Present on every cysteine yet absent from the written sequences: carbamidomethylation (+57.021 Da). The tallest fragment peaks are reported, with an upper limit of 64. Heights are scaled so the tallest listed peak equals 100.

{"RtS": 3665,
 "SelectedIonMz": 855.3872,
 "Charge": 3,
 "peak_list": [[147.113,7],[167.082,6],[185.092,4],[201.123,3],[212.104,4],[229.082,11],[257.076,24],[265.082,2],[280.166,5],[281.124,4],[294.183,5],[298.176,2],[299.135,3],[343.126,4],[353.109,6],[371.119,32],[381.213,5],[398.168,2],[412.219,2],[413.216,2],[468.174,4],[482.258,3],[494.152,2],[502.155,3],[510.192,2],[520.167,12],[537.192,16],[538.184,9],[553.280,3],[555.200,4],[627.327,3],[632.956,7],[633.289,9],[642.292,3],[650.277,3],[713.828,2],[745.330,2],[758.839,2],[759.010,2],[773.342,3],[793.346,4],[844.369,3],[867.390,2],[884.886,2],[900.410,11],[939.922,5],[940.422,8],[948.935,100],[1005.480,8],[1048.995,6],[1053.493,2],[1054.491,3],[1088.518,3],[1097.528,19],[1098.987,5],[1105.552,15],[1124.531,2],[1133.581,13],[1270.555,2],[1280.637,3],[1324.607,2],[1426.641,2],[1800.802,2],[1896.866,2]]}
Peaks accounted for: y1 +K at 147.113, y2 +F at 294.183, y3 +S at 381.213, y4 +T at 482.258, y5 +C at 642.292, y6 +M at 773.342, y7 +A at 844.369, y11 at 1270.555, y12 +R at 1426.641, y12++ at 713.828, y15++ +PFE at 900.410, y16 +P at 1896.866, y16++ at 948.935, y17++ +L at 1005.480, y18++ +S at 1048.995, y19++ +P at 1097.528, b2 +(+26)-DD at 257.076, b3 +N at 371.119, b4 +P at 468.174, b5 +S at 555.200, y16-H2O++ at 939.922, y16-NH3++ at 940.422, y19-H2O++ at 1088.518, b3-H2O at 353.109, b5-H2O at 537.192, b5-NH3 at 538.184, b6-H2O at 650.277, a2 at 229.082, a3 at 343.126, internal PS-H2O at 167.082, internal PS at 185.092, internal SL at 201.123, internal NP at 212.104, internal PSL-H2O at 280.166, internal NPS-H2O at 281.124, internal PSL at 298.176, internal NPS at 299.135, internal NPSL at 412.219, internal PPFER at 627.327
Candidate sequences: {"(+26)-DDNPSLPPFERPEAEAMCTSFK": 0.85}
Modifications: an acetaldehyde adduct on the N-terminus
Monoisotopic mass: 2563.1359 Da
Mass error: +1.5 ppm
From protein: Albumin (Alb, P07724)
Residues: 131-152
Organism: Mus musculus

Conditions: The sample was prepared from Mus musculus. The digest was prepared with trypsin. Peptides were fragmented with HCD and the spectra were recorded on Q Exactive HF.